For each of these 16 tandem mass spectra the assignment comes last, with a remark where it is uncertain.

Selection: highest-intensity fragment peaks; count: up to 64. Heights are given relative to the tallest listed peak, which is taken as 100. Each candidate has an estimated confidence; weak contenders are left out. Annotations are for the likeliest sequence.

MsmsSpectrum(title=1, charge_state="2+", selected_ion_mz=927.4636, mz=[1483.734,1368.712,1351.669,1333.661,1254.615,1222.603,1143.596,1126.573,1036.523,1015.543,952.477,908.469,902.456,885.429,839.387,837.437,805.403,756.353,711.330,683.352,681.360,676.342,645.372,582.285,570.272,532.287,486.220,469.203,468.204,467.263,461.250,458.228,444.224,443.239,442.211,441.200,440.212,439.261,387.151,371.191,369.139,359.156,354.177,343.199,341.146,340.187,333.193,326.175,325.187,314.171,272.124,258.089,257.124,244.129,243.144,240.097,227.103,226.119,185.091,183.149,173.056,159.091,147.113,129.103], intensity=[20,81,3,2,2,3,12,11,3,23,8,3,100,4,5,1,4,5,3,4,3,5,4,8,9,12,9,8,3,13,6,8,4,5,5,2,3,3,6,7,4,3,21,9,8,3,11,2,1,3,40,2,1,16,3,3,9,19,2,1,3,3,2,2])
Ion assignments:
147.113: y1 +K
333.193: y2 +W
461.250: y3 +Q
532.287: y4 +A
645.372: y5 +L
805.403: y6 +C[Carbamidomethyl]
902.456: y7 +P
1015.543: y8 +L
1143.596: y9 +Q
1368.712: y11 +PQ
1483.734: y12 +D
173.056: b2 +N[Deamidated]G
272.124: b3 +V
371.191: b4 +V
486.220: b5 +D
711.330: b7 +PQ
839.387: b8 +Q
952.477: b9 +L
129.103: y1-H2O
443.239: y3-H2O
444.224: y3-NH3
885.429: y7-NH3
1126.573: y9-NH3
676.342: y11-NH3(2+)
468.204: b5-H2O
244.129: a3
343.199: a4
458.228: a5
226.119: internal-PQ
257.124: internal-QQ
258.089: internal-PC[Carbamidomethyl]
314.171: internal-VVD
341.146: internal-DPQ
354.177: internal-PQQ
440.212: internal-VDPQ
442.211: internal-PC[Carbamidomethyl]LA
467.263: internal-PQQL
469.203: internal-DPQQ
570.272: internal-PC[Carbamidomethyl]LAQ
756.353: internal-PC[Carbamidomethyl]LAQW
159.091: Imm-W
Likeliest peptide: N[Deamidated]GVVDPQQLPC[Carbamidomethyl]LAQWK
Assignment confidence: confident
Close rivals: none in contention
Intensity explained: 87%
Source protein: Uncharacterized protein (BJF96_g8061, A0A2J8DFC5)
Order not fixed by the main ion series: N1-G2, P6-Q7

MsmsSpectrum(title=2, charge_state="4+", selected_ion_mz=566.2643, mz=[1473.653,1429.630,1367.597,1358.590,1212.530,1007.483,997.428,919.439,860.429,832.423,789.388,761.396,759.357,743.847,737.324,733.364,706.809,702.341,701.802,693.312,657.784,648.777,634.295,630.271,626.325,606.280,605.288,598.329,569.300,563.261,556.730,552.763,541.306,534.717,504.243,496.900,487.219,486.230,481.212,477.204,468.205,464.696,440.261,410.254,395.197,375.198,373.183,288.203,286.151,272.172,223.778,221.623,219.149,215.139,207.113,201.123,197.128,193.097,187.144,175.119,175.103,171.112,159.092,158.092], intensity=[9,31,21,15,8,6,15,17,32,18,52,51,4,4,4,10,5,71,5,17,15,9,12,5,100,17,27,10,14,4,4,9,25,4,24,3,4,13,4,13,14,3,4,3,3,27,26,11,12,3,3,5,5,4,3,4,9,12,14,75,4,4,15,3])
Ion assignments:
175.119: y1 +R
375.198: y3 +AE
504.243: y4 +E
605.288: y5 +T
702.341: y6 +P
1473.653: y13
737.324: y13(2+)
373.183: b3 +TDR
569.300: b5 +PV
626.325: b6 +G
789.388: b7 +Y
395.197: b7(2+)
860.429: b8 +A
630.271: b11(2+) +FVD[Cation:Ca]
158.092: y1-NH3
286.151: y2-H2O
486.230: y4-H2O
487.219: y4-NH3
541.306: a5
598.329: a6
761.396: a7
197.128: internal-PV
201.123: internal-LS
410.254: internal-RPVG
Likeliest peptide: TDRPVGYAFVDLSTPTEAER with a calcium ion in place of two protons (+37.947 Da); the site is not settled
Assignment confidence: probable
Close rivals: none in contention
Source protein: RRM domain-containing protein (BJF96_g2511, A0A2J8FCL4)

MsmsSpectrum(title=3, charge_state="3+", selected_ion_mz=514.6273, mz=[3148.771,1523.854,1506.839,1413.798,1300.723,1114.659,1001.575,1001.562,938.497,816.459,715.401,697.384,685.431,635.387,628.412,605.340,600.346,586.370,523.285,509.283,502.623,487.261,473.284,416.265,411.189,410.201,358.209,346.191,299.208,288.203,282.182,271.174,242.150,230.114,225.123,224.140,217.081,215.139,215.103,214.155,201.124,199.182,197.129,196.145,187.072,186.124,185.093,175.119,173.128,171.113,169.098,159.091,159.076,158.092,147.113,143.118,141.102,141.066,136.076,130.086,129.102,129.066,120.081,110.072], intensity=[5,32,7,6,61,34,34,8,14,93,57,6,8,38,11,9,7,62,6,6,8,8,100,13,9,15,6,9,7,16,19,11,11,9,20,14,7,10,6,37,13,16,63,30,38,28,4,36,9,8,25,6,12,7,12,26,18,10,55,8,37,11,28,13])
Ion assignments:
175.119: y1 +R
288.203: y2 +L
416.265: y3 +Q
473.284: y4 +G
586.370: y5 +L
358.209: y6(2+) +E
816.459: y7 +T
1001.575: y8 +K[Carbamidomethyl]
1114.659: y9 +L
1300.723: y11 +GE
1413.798: y12 +L
242.150: b2 +QL
158.092: y1-NH3
224.140: b2-H2O
225.123: b2-NH3
410.201: b4-H2O
411.189: b4-NH3
523.285: b5-H2O
938.497: b8-H2O
214.155: a2
271.174: a3
143.118: internal-LG-CO
159.076: internal-GE-CO
171.113: internal-LG
187.072: internal-GE
299.208: internal-LK[Carbamidomethyl]
Likeliest peptide: QLGELK[Carbamidomethyl]TELGQLR
Assignment confidence: probable
Close rivals: none in contention
Intensity explained: 51%
Order not fixed by the main ion series: G3-E4

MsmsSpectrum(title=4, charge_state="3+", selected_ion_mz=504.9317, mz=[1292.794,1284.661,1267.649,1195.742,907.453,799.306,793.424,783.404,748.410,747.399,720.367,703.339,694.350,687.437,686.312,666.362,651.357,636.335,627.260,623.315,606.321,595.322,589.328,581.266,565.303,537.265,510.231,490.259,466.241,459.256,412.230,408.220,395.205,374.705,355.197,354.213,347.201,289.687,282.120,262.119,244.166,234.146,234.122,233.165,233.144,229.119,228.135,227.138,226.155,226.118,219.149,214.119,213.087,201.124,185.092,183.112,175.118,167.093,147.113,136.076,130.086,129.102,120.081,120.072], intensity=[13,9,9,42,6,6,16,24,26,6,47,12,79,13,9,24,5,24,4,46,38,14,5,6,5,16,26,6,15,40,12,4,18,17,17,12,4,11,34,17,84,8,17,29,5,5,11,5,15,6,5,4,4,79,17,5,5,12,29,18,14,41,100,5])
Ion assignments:
147.113: y1 +K
244.166: y2 +P
459.256: y4 +SQ
606.321: y5 +F
720.367: y6 +N
1284.661: y11
229.119: b2 +DL
510.231: b4 +SH[Carbamidomethyl]
623.315: b5 +L
694.350: b6 +A
793.424: b7 +V
907.453: b8 +N
129.102: y1-H2O
130.086: y1-NH3
226.155: y2-H2O
227.138: y2-NH3
354.213: y3-H2O
355.197: y3-NH3
703.339: y6-NH3
1267.649: y11-NH3
201.124: a2
595.322: a5
666.362: a6
214.119: internal-VN
226.118: internal-QP
234.122: internal-NF-CO
262.119: internal-NF
282.120: internal-SH[Carbamidomethyl]
395.205: internal-LSH[Carbamidomethyl]
466.241: internal-SH[Carbamidomethyl]LA
120.081: Imm-F
Likeliest peptide: DLSH[Carbamidomethyl]LAVNFSQPK
Assignment confidence: likely
Close rivals: [Carbamidomethyl]-DLSHLAVNFSQPK [unlikely]
These differ only in where the modification sits.

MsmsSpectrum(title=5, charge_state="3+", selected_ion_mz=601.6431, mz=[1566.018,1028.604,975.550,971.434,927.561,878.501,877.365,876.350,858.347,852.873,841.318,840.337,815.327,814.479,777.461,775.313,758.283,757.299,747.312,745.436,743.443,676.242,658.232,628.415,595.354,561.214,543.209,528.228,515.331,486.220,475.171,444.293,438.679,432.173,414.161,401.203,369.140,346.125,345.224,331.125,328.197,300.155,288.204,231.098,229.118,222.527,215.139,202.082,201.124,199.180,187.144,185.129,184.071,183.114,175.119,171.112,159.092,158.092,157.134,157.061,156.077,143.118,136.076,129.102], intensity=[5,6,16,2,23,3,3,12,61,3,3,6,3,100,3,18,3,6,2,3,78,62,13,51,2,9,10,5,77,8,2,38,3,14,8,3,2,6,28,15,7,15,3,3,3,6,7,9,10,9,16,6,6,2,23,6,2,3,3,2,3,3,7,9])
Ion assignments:
175.119: y1 +R
288.204: y2 +L
345.224: y3 +G
444.293: y4 +V
515.331: y5 +A
628.415: y6 +I
743.443: y7 +D
814.479: y8 +A
927.561: y9 +I
1028.604: y10 +T
202.082: b2 +[Carbamidomethyl]-SG
331.125: b3 +E
432.173: b4 +T
561.214: b5 +E
676.242: b6 +D
775.313: b7 +V
876.350: b8 +T
158.092: y1-NH3
328.197: y3-NH3
184.071: b2-H2O
414.161: b4-H2O
543.209: b5-H2O
658.232: b6-H2O
757.299: b7-H2O
858.347: b8-H2O
971.434: b9-H2O
747.312: a7
143.118: internal-AV-CO
157.134: internal-IA-CO
171.112: internal-AV
183.114: internal-VT-H2O
185.129: internal-IA
187.144: internal-TI-CO
201.124: internal-VT
215.139: internal-TI
229.118: internal-DI
231.098: internal-ET
300.155: internal-IAD
346.125: internal-TED
401.203: internal-TIAD
Likeliest peptide: [Carbamidomethyl]-SGETEDVTIADIAVGLR
Assignment confidence: likely
Close rivals: none in contention

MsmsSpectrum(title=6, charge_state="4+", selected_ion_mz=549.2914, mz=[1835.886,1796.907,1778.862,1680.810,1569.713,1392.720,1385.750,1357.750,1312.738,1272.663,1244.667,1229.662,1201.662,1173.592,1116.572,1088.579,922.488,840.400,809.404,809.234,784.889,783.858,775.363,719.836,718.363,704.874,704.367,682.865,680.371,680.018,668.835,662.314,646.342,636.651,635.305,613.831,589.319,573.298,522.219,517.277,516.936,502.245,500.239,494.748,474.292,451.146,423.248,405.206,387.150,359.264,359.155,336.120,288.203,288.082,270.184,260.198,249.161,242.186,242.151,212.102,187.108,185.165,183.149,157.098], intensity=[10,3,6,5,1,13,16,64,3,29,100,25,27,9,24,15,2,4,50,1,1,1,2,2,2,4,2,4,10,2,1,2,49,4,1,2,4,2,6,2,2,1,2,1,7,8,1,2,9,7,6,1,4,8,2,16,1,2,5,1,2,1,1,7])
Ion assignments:
260.198: y2 +LK
359.264: y3 +V
474.292: y4 +D
589.319: y5 +D
646.342: y6 +G
809.404: y7 +Y
405.206: y7(2+)
922.488: y8 +I
1796.907: y16
680.018: y18(3+) +LQ
157.098: b2 +GV
270.184: b3 +L
1116.572: b10
1173.592: b11 +G
1272.663: b12 +V
1385.750: b13 +I
1835.886: b17
242.186: a3
1088.579: a10
1244.667: a12
1357.750: a13
288.082: internal-GDD
336.120: internal-YGD
387.150: internal-GDDV
451.146: internal-YGDD
Likeliest peptide: GVLQDLNLKPGVIYGDDVLK with a calcium ion in place of two protons (+37.947 Da) (unlocalised)
Assignment confidence: probable
Close rivals: none in contention
Source protein: Fructose-bisphosphate aldolase (BJF96_g46, A0A2J8D910)

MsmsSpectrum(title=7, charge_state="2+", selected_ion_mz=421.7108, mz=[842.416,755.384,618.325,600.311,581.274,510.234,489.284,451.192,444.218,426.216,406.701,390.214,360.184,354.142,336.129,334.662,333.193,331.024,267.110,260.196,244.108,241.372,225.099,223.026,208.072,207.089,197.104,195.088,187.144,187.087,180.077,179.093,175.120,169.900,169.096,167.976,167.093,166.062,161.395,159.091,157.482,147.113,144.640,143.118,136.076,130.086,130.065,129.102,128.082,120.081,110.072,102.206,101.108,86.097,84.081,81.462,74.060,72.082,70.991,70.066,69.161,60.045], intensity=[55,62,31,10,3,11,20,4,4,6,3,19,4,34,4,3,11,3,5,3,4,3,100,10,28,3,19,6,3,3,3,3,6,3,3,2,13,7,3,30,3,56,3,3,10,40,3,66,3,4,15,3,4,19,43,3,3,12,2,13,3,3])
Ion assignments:
147.113: y1 +K
333.193: y2 +W
390.214: y3 +G
489.284: y4 +V
618.325: y5 +E
755.384: y6 +H
225.099: b2 +SH
354.142: b3 +E
510.234: b5 +VG
129.102: y1-H2O
130.086: y1-NH3
600.311: y5-H2O
207.089: b2-H2O
336.129: b3-H2O
60.045: a1
197.104: a2
842.416: precursor
244.108: internal-GW
267.110: internal-HE
72.082: Imm-V
84.081: Imm-K-NH3
101.108: Imm-K
110.072: Imm-H
159.091: Imm-W
Likeliest peptide: SHEVGWK
Assignment confidence: confident
Close rivals: none in contention
Intensity explained: 77%
Source protein: 60S ribosomal protein L16 (BJF96_g6488, A0A2J8ENU3)
Order not fixed by the main ion series: none

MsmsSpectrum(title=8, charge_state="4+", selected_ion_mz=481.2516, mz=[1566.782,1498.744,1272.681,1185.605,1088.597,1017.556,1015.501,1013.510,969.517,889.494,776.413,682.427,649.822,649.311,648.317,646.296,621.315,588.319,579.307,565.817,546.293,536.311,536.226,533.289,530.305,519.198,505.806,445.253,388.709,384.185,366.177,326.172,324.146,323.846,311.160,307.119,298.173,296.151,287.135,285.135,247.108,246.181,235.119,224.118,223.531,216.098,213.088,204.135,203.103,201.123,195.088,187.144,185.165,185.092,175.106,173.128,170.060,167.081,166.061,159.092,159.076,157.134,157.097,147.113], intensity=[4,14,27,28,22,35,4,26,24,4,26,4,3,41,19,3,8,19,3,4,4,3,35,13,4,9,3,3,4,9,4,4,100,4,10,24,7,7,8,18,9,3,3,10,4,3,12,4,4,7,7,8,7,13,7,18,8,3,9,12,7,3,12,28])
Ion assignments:
147.113: y1 +K
246.181: y2 +V
533.289: y5 +GET
648.317: y6 +D
776.413: y7 +K
388.709: y7(2+)
889.494: y8 +I
445.253: y8(2+)
1017.556: y10 +GA
1088.597: y11 +A
588.319: y12(2+) +S
1272.681: y13 +P
324.146: b2 +WH
536.226: b4 +PD
649.311: b5 +I
579.307: y12-H2O(2+)
296.151: a2
621.315: a5
157.097: internal-PS-CO
159.076: internal-SA
167.081: internal-PS-H2O
173.128: internal-TV-CO
185.092: internal-PS
201.123: internal-TV
213.088: internal-PD
216.098: internal-SAG
235.119: internal-HP
287.135: internal-SAGA
326.172: internal-PDI
384.185: internal-PSAGA
159.092: Imm-W
Likeliest peptide: WHPDIPSAGAIKDGETVK selected as M+1
Assignment confidence: confident
Close rivals: none in contention
Intensity explained: 64%
Order not fixed by the main ion series: W1-H2, P3-D4, G9-A10, G14-T16

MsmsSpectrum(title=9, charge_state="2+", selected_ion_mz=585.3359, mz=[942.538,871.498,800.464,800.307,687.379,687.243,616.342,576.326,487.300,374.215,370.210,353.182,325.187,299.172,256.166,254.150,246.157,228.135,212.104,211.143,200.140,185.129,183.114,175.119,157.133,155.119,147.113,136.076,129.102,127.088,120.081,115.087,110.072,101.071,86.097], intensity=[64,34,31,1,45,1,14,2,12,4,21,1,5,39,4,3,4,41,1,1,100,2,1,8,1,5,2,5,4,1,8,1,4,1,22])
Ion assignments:
175.119: y1 +R
246.157: y2 +A
374.215: y3 +Q
487.300: y4 +I
616.342: y5 +E
687.379: y6 +A
800.464: y7 +L
871.498: y8 +A
942.538: y9 +A
228.135: b2 +[Carbamidomethyl]-GL
299.172: b3 +A
370.210: b4 +A
200.140: a2
576.326: precursor-H2O(2+)
157.133: internal-LA-CO
185.129: internal-LA
256.166: internal-LAA
86.097: Imm-L/I
101.071: Imm-Q
Likeliest peptide: [Carbamidomethyl]-GLAALAEIQAR
Assignment confidence: likely
Close rivals: none in contention

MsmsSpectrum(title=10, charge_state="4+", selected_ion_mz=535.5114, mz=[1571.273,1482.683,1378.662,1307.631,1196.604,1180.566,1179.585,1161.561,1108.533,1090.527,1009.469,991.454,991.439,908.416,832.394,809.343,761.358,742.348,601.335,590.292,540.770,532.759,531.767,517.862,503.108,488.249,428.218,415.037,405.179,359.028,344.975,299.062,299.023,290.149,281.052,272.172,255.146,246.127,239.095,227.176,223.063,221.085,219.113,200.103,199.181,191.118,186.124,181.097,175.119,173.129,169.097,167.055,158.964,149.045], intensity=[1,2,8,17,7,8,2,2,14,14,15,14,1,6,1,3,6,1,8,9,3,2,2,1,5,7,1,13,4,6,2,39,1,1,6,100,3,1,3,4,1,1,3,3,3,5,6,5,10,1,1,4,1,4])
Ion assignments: nothing assigned
Likeliest peptide: no reliable match

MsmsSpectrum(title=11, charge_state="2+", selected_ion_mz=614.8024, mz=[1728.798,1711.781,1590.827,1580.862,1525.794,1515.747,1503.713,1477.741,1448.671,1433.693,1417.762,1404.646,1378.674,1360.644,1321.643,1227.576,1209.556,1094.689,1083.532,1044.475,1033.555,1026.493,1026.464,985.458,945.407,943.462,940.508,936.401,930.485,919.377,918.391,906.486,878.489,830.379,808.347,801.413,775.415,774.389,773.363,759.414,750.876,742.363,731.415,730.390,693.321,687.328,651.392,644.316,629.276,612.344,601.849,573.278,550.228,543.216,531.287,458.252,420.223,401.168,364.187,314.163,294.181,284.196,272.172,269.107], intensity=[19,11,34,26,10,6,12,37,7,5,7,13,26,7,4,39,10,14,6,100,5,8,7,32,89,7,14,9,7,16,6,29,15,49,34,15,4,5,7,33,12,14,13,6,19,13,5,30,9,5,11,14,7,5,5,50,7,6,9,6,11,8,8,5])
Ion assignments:
458.252: y3 +PWR
573.278: y4 +D
644.316: y5 +A
773.363: y6 +E
830.379: y7 +G
945.407: y8 +D
1044.475: y9 +V
284.196: b3 +AIV
1026.464: y9-H2O
401.168: internal-VDGE
Likeliest peptide: AIVDGEADPWR
Assignment confidence: confident
Close rivals: none in contention
Intensity explained: 34%
Order not fixed by the main ion series: A1-I2, P9-R11

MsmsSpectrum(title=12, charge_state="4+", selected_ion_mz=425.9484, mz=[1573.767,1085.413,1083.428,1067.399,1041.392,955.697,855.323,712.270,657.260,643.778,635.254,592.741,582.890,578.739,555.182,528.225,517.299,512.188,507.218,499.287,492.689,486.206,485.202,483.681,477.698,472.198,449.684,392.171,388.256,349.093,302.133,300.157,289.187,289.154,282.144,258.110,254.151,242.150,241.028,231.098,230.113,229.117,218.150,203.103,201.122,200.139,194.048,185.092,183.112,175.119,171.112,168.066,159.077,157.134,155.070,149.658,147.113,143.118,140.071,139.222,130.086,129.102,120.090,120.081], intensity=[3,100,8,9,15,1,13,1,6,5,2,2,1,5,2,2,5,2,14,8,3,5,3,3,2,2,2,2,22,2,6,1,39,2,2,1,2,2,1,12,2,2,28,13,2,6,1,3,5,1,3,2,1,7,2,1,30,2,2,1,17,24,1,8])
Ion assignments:
147.113: y1 +K
218.150: y2 +A
289.187: y3 +A
388.256: y4 +V
517.299: y5 +E
643.778: y12(2+)
231.098: b2 +TE
302.133: b3 +A
1085.413: b10
129.102: y1-H2O
130.086: y1-NH3
200.139: y2-H2O
201.122: y2-NH3
499.287: y5-H2O
477.698: y9-NH3(2+)
1067.399: b10-H2O
203.103: a2
143.118: internal-VA-CO
171.112: internal-VA
229.117: internal-ID
242.150: internal-VAA
300.157: internal-AID
Likeliest peptide: TEAIDTVMADVEVAAK and a calcium ion in place of two protons (+37.947 Da), position not fixed by the fragments
Assignment confidence: probable
Close rivals: none in contention
Source protein: ATP-dependent RNA helicase DOB1 (BJF96_g3877, A0AA44WN79)

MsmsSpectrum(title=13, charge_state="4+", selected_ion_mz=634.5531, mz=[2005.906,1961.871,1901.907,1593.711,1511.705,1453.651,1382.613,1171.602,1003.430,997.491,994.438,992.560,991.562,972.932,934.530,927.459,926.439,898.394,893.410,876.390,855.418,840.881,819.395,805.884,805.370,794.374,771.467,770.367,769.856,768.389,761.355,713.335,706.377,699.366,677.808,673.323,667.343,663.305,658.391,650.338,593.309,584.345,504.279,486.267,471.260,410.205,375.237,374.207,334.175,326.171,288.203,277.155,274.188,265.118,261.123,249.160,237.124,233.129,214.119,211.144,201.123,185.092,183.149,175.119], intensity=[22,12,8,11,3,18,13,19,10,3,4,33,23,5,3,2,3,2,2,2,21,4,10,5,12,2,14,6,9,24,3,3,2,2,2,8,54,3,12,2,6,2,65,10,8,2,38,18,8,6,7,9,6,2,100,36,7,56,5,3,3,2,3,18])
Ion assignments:
175.119: y1 +R
288.203: y2 +I
375.237: y3 +S
504.279: y4 +E
667.343: y5 +Y
334.175: y5(2+)
768.389: y6 +T
855.418: y7 +S
997.491: y9 +AA
840.881: y15(2+)
898.394: y16(2+) +D
2005.906: y18 +PI
486.267: y4-H2O
994.438: y18-H2O(2+)
326.171: internal-PID
374.207: internal-PYI
471.260: internal-PYIP
584.345: internal-PYIPI
Likeliest peptide: GVPYIPIDQSLTSEAASTYESIR with a calcium ion in place of two protons (+37.947 Da) (unlocalised)
Assignment confidence: probable
Close rivals: none in contention
Source protein: AB hydrolase-1 domain-containing protein (BJF96_g7481, A0A2J8DPK6)

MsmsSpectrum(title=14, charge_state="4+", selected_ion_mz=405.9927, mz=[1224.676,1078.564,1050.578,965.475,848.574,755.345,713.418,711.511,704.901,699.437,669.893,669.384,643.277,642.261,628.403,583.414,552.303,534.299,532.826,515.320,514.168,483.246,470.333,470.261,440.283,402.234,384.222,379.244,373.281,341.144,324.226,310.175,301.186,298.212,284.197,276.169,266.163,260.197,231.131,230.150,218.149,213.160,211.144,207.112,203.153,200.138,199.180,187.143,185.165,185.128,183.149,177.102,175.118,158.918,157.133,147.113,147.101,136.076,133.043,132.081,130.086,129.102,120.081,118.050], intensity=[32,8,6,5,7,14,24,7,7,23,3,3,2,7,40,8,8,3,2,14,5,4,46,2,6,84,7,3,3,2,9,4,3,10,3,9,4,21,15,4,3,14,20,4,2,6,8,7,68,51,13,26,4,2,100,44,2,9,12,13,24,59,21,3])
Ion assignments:
147.113: y1 +K
260.197: y2 +I
373.281: y3 +L
187.143: y3(2+)
470.333: y4 +P
583.414: y5 +I
711.511: y6 +K
848.574: y7 +H
532.826: y9(2+) +SE
1224.676: y10 +C[Carbamidomethyl]
669.384: y11(2+) +L
704.901: y12(2+) +A
213.160: b2 +VI
284.197: b3 +A
129.102: y1-H2O
130.086: y1-NH3
185.165: a2
298.212: internal-IAL
324.226: internal-IPL
379.244: internal-HKI
514.168: internal-C[Carbamidomethyl]SEH
133.043: Imm-C(cam)
Likeliest peptide: VIALC[Carbamidomethyl]SEHKIPLIK
Assignment confidence: confident
Close rivals: none in contention
Intensity explained: 40%
Source protein: 40S ribosomal protein S12 (BJF96_g9969, A0A2J8D1Z1)
Order not fixed by the main ion series: V1-I2, S6-E7

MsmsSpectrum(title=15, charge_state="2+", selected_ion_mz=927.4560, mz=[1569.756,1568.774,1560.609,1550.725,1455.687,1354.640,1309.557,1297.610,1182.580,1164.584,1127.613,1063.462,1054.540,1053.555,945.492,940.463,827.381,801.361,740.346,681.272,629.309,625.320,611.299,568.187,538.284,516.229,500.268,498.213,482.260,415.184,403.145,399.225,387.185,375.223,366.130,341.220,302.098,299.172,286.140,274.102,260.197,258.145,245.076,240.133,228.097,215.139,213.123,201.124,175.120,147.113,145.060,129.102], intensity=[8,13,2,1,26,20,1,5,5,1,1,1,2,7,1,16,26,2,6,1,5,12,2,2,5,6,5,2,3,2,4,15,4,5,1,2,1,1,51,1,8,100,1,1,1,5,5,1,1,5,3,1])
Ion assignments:
147.113: y1 +K
260.197: y2 +L
375.223: y3 +D
538.284: y4 +Y
625.320: y5 +S
740.346: y6 +D
827.381: y7 +S
940.463: y8 +I
1053.555: y9 +L
1182.580: y10 +E
1297.610: y11 +D
1354.640: y12 +G
1455.687: y13 +T
1568.774: y14 +L
286.140: b2 +[Carbamidomethyl]-DI
399.225: b3 +L
500.268: b4 +T
801.361: b7 +GDE
129.102: y1-H2O
1164.584: y10-H2O
482.260: b4-H2O
145.060: a1
258.145: a2
201.124: internal-IS
215.139: internal-LT
245.076: internal-DE
274.102: internal-TGD
302.098: internal-GDE
366.130: internal-DSY
387.185: internal-LTGD
403.145: internal-TGDE
415.184: internal-GDEL
Likeliest peptide: [Carbamidomethyl]-DILTGDELISDSYDLK
Assignment confidence: likely
Close rivals: D[Carbamidomethyl]ILTGDELISDSYDLK [unlikely]
These differ only in where the modification sits.

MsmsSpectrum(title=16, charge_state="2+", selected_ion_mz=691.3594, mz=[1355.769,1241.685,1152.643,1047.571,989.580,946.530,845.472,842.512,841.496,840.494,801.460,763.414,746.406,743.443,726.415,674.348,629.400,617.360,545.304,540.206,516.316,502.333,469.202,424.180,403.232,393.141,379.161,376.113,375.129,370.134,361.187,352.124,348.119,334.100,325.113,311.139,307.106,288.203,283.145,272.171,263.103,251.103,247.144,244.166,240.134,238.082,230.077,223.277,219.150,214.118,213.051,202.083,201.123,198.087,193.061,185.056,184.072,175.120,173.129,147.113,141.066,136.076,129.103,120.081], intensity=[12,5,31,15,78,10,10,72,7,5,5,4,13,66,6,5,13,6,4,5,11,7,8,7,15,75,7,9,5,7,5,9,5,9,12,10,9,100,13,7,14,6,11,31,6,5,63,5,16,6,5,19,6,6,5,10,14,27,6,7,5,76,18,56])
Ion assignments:
175.120: y1 +R
288.203: y2 +I
403.232: y3 +D
516.316: y4 +L
629.400: y5 +L
743.443: y6 +N
842.512: y7 +V
989.580: y8 +F
1152.643: y9 +Y
230.077: b2 +ND
393.141: b3 +Y
540.206: b4 +F
726.415: y6-NH3
213.051: b2-NH3
375.129: b3-H2O
376.113: b3-NH3
202.083: a2
214.118: internal-VN
219.150: internal-FV-CO
247.144: internal-FV
283.145: internal-YF-CO
311.139: internal-YF
361.187: internal-FVN
120.081: Imm-F
136.076: Imm-Y
Likeliest peptide: NDYFVNLLDIR
Assignment confidence: confident
Close rivals: none in contention
Intensity explained: 71%
Source protein: Catalase-peroxidase (katG, A0AA44WD45)
Order not fixed by the main ion series: N1-D2

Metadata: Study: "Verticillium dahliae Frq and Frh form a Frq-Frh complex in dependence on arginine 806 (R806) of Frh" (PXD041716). Sample from Verticillium dahliae JR2. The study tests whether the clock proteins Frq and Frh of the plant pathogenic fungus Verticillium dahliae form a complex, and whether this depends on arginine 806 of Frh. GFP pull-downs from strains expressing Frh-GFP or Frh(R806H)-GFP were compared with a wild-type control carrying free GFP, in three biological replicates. Digested with trypsin. Tandem mass spectra were obtained on Q Exactive HF. Where isotope peaks gave a fragment's charge, it was converted to its singly charged m/z.